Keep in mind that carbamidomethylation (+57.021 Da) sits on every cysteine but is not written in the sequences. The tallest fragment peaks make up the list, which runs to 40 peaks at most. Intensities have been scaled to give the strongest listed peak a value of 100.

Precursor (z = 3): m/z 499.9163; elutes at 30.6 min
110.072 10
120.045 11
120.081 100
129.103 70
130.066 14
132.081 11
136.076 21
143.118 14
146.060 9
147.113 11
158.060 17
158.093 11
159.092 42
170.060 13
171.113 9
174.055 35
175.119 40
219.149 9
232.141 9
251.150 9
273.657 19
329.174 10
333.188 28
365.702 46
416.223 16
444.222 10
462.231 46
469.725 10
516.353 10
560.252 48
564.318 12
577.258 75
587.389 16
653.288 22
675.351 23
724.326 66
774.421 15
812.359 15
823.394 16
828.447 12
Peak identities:
175.119,y1 +R
232.141,y2 +G
333.188,y3 +T
462.231,y4 +E
577.258,y5 +D
724.326,y6 +F
823.394,y7 +V
675.351,b6
774.421,b7 +V
158.093,y1-NH3
444.222,y4-H2O
329.174,b6-H2O++
143.118,internal-IG-CO
171.113,internal-IG
120.081,immonium F
Peptide call: KIGM[Oxidation]TQVFDETGR
Probability: 99%
Modified residues: oxidation on M4; Molecular formula: C63H104N18O22S; Theoretical neutral mass: 1496.7293 Da; Backbone bonds with an ion: 7 of 12; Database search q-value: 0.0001; Precursor neutral mass: 1496.727 Da

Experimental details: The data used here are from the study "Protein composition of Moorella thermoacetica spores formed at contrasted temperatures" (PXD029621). Source organism: Moorella thermoacetica ATCC 39073. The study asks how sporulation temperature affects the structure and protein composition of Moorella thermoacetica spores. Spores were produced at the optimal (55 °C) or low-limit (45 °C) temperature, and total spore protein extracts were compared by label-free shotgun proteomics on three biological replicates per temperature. Sample conditions: strain: ATCC 39073; material: spores; treatment: sporulation at 55 °C; medium: meat liver agar; extract: total spore protein extract. Protease: trypsin. Acquisition: HCD on Exactive Plus.